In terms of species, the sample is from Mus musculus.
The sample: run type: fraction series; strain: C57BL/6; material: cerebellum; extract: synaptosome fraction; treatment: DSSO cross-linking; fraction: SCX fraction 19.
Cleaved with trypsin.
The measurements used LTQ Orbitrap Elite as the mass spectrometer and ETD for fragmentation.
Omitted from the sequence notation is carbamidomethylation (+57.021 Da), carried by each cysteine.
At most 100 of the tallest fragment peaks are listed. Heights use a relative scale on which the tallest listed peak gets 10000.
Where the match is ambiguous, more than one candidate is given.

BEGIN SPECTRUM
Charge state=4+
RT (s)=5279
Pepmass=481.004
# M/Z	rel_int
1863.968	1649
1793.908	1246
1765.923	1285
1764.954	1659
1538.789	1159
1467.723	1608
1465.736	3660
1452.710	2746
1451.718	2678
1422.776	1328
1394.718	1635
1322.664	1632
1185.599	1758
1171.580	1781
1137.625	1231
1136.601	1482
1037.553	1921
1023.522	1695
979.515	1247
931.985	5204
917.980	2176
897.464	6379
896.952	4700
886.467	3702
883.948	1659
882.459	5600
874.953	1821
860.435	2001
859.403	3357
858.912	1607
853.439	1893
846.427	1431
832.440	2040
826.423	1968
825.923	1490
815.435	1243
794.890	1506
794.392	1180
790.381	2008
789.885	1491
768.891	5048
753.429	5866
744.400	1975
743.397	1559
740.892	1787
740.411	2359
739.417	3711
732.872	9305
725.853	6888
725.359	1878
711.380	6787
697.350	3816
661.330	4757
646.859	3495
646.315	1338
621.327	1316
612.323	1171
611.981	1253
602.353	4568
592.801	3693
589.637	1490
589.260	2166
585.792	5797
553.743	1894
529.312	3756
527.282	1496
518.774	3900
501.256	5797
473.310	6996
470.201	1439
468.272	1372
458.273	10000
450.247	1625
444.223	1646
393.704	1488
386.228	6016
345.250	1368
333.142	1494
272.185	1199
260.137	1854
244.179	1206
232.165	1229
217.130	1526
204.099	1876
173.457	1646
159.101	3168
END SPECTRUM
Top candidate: AQLQAEVEHLREDNLR
P(correct): 0.99
PTMs: none; Elemental formula: C80H133N27O28; Share of listed intensity explained: 40%; Bond coverage: 12 of 15; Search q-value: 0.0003; Observed mass: 1919.987 Da; Stretches of unproven order: L3-Q4, E6-E8
Peak assignments: 159.101 (z1) | 217.130 (c2) | 272.185 (z2) | 386.228 (z3) | 393.704 (z6++) | 450.247 (z7++) | 458.273 (c4) | 501.256 (z4) | 518.774 (z8++) | 529.312 (c5) | 611.981 (z15+++) | 646.315 (y5) | 646.859 (c11++) | 697.350 (z11++) | 711.380 (c12++) | 732.872 (z12++) | 768.891 (c13++) | 825.923 (c14++) | 826.423 (c14++ isotope) | 853.439 (z14++) | 882.459 (c15++) | 886.467 (c8) | 1023.522 (c9) | 1037.553 (z8+H) | 1136.601 (c10) | 1465.736 (z12+H)